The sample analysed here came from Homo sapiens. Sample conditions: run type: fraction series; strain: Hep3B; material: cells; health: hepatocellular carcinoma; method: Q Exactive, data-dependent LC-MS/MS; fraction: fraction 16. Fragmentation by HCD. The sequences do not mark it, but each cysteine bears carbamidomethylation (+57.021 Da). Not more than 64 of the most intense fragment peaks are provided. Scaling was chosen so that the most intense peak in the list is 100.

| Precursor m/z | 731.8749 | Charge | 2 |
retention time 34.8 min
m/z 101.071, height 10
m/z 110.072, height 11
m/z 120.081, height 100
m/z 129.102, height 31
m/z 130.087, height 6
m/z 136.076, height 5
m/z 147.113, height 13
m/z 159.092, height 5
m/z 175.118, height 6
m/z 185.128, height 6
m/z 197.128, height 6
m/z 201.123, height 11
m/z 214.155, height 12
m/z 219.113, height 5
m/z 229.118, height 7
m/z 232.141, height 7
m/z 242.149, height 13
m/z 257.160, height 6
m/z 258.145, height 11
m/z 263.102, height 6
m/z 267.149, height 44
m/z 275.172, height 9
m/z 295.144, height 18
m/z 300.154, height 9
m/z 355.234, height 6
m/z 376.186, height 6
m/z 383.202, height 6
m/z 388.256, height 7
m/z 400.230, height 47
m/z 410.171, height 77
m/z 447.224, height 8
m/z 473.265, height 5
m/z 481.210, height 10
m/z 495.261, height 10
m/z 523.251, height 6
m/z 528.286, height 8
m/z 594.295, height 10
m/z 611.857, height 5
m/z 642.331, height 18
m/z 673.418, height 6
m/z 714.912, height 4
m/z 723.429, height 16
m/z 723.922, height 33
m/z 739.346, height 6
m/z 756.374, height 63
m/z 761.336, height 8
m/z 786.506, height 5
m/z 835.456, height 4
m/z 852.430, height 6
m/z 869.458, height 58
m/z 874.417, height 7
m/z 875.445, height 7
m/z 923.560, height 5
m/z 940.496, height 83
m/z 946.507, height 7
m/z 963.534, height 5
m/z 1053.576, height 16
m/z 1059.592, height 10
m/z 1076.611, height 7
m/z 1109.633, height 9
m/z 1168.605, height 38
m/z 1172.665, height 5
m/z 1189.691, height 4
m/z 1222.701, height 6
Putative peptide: FFDIAINNQPAGR [secure]
Modified residues: none
Elemental formula: C66H99N19O19
Error: -0.8 ppm
Bonds covered: 10 of 12
Taxon: Homo sapiens
Residues the ladder does not order: P10-A11
What each peak is:
m/z 101.071, height 10, assignment imm Q
m/z 110.072, height 11, assignment ?
m/z 120.081, height 100, assignment imm F
m/z 129.102, height 31, assignment ?
m/z 130.087, height 6, assignment ?
m/z 136.076, height 5, assignment ?
m/z 147.113, height 13, assignment ?
m/z 159.092, height 5, assignment ?
m/z 175.118, height 6, assignment y1
m/z 185.128, height 6, assignment int. IA
m/z 197.128, height 6, assignment ?
m/z 201.123, height 11, assignment int. DI-28
m/z 214.155, height 12, assignment ?
m/z 219.113, height 5, assignment ?
m/z 229.118, height 7, assignment int. DI
m/z 232.141, height 7, assignment y2
m/z 242.149, height 13, assignment ?
m/z 257.160, height 6, assignment ?
m/z 258.145, height 11, assignment ?
m/z 263.102, height 6, assignment int. FD
m/z 267.149, height 44, assignment a2
m/z 275.172, height 9, assignment ?
m/z 295.144, height 18, assignment b2
m/z 300.154, height 9, assignment int. DIA
m/z 355.234, height 6, assignment ?
m/z 376.186, height 6, assignment int. FDI
m/z 383.202, height 6, assignment y4-17
m/z 388.256, height 7, assignment ?
m/z 400.230, height 47, assignment y4
m/z 410.171, height 77, assignment b3
m/z 447.224, height 8, assignment int. FDIA
m/z 473.265, height 5, assignment ?
m/z 481.210, height 10, assignment ?
m/z 495.261, height 10, assignment a4
m/z 523.251, height 6, assignment b4
m/z 528.286, height 8, assignment y5
m/z 594.295, height 10, assignment b5
m/z 611.857, height 5, assignment ?
m/z 642.331, height 18, assignment y6
m/z 673.418, height 6, assignment ?
m/z 714.912, height 4, assignment ?
m/z 723.429, height 16, assignment ?
m/z 723.922, height 33, assignment ?
m/z 739.346, height 6, assignment y7-17
m/z 756.374, height 63, assignment y7
m/z 761.336, height 8, assignment ?
m/z 786.506, height 5, assignment ?
m/z 835.456, height 4, assignment ?
m/z 852.430, height 6, assignment y8-17
m/z 869.458, height 58, assignment y8
m/z 874.417, height 7, assignment ?
m/z 875.445, height 7, assignment ?
m/z 923.560, height 5, assignment ?
m/z 940.496, height 83, assignment y9
m/z 946.507, height 7, assignment ?
m/z 963.534, height 5, assignment ?
m/z 1053.576, height 16, assignment y10
m/z 1059.592, height 10, assignment ?
m/z 1076.611, height 7, assignment ?
m/z 1109.633, height 9, assignment ?
m/z 1168.605, height 38, assignment y11
m/z 1172.665, height 5, assignment ?
m/z 1189.691, height 4, assignment ?
m/z 1222.701, height 6, assignment ?
Further peaks fit a co-eluting peptide: QLLGEHLTAILQK, 2+, precursor 732.43. Ions: 147.113 y1, 242.149 b2, 275.172 y2, 355.234 b3, 388.256 y3, 786.506 y7, 923.560 y8, 1076.611 b10, 1109.633 y10, 1189.691 b11